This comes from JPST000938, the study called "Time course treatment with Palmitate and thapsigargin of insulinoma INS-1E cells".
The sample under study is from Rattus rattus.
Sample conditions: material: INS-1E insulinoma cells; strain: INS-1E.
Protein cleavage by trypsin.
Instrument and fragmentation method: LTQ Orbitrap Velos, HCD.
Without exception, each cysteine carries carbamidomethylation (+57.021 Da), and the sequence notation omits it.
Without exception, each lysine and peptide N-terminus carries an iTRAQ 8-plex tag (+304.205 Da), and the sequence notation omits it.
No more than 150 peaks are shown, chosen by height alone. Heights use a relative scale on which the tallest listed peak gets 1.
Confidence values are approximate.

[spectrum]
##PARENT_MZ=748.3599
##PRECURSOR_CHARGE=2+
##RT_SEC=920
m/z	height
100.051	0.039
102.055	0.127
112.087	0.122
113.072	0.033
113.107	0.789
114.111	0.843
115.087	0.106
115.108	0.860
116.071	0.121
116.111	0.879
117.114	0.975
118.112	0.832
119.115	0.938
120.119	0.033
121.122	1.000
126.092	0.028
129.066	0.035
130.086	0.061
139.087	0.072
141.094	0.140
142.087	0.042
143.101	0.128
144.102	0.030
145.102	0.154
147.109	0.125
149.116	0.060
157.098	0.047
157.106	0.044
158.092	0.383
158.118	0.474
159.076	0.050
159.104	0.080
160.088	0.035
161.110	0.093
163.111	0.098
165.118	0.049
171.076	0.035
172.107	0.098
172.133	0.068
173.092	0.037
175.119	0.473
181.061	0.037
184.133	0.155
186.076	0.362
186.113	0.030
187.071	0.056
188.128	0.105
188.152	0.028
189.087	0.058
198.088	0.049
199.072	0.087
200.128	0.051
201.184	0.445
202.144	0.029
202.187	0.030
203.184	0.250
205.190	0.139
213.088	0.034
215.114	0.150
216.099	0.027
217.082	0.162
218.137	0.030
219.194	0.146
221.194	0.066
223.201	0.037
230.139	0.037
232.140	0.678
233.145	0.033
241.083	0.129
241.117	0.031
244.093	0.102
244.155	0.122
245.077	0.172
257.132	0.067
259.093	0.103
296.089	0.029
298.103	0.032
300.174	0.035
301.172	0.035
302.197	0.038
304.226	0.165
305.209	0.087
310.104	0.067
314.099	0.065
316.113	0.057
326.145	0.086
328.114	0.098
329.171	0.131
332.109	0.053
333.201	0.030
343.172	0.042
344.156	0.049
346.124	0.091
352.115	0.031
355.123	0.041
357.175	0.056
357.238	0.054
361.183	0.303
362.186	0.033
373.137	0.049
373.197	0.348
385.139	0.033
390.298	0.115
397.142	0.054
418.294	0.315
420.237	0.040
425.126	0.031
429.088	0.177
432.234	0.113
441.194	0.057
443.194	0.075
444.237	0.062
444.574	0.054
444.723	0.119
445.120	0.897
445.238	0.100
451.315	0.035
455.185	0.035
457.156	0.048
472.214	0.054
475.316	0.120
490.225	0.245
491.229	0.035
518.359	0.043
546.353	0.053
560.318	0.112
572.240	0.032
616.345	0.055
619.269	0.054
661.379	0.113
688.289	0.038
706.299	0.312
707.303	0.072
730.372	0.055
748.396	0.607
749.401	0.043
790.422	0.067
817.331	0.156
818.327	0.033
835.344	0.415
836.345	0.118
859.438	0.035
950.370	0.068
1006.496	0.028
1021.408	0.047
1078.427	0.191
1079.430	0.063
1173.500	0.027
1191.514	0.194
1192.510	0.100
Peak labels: {"175.119": "y1 +R", "232.140": "y2 +G", "361.183": "y3 +E", "490.225": "y4 +E", "619.269": "y5 +E", "706.299": "y6 +S", "835.344": "y7 +E", "950.370": "y8 +D", "1021.408": "y9 +A", "1078.427": "y10 +G", "418.294": "b1 +L", "475.316": "b2 +G", "546.353": "b3 +A", "661.379": "b4 +D", "790.422": "b5 +E", "1006.496": "b7 +SE", "157.106": "y1-H2O", "158.092": "y1-NH3", "215.114": "y2-NH3", "343.172": "y3-H2O", "344.156": "y3-NH3", "472.214": "y4-H2O", "688.289": "y6-H2O", "817.331": "y7-H2O", "859.438": "b6-H2O", "390.298": "a1", "518.359": "a3", "244.093": "GAD internal", "298.103": "ADE-H2O internal", "314.099": "DES-H2O internal", "316.113": "ADE internal", "328.114": "ESE-H2O internal", "332.109": "DES internal", "346.124": "ESE internal", "373.137": "GADE internal", "102.055": "imm E", "112.087": "imm R-NH3", "305.209": "cleaved tag", "113.107": "tag reporter", "114.111": "tag reporter", "115.108": "tag reporter", "116.111": "tag reporter", "117.114": "tag reporter", "118.112": "tag reporter", "119.115": "tag reporter", "120.119": "tag reporter", "121.122": "tag reporter", "233.145": "y2 M+1", "362.186": "y3 M+1", "491.229": "y4 M+1", "707.303": "y6 M+1", "818.327": "y7-H2O M+1", "836.345": "y7 M+1", "1079.430": "y10 M+1"}
Proposed sequence: LGADESEEEGR [confident, 99%]
Calculated monoisotopic mass: 1494.7105 Da | Mass error: -3.5 ppm | Share of listed intensity explained: 57% | Backbone bonds with an ion: 10 of 10 | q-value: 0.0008 | Protein match: Nardilysin (Nrdc, P47245) | Location: 80-90 | Neutral mass: 1494.705 Da